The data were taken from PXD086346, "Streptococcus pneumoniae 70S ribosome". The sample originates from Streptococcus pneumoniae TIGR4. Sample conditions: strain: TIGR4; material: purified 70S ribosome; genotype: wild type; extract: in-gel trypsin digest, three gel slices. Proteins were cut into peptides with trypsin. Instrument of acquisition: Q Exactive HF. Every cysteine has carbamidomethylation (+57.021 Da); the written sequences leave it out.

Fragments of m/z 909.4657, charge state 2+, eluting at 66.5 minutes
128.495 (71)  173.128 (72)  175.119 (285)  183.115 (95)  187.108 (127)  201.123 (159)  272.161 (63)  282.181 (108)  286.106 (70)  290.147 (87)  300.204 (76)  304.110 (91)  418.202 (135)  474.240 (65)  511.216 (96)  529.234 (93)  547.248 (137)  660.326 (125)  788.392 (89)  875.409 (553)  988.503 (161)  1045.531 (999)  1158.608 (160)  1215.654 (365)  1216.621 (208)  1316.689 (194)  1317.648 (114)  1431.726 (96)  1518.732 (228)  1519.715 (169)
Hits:
- ISVSDTGIGISQLEQDR, probability 99%
Molecular formula: C75H128N22O30
Mass error: +0.1 ppm
Bonds covered: 15 of 16
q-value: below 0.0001
Source protein: histidine kinase (pnpS, A0A0H2US41)
Protein positions: 366-382
Observed mass: 1816.917 Da
Marked peaks: y1+ 175.119, y2+ 290.147, y3+ 418.202, y4+ 547.248, y6+ 788.392, y7+ 875.409, y8+ 988.503, y9+ 1045.531, y11+ 1215.654, y12+ 1316.689, y13+ 1431.726, y14+ 1518.732, b2+ 201.123, b7+ 660.326, b12+ 1158.608, y4-H2O+ 529.234, b2-H2O+ 183.115, b3-H2O+ 282.181, a2+ 173.128, internal SV 187.108, internal TGI 272.161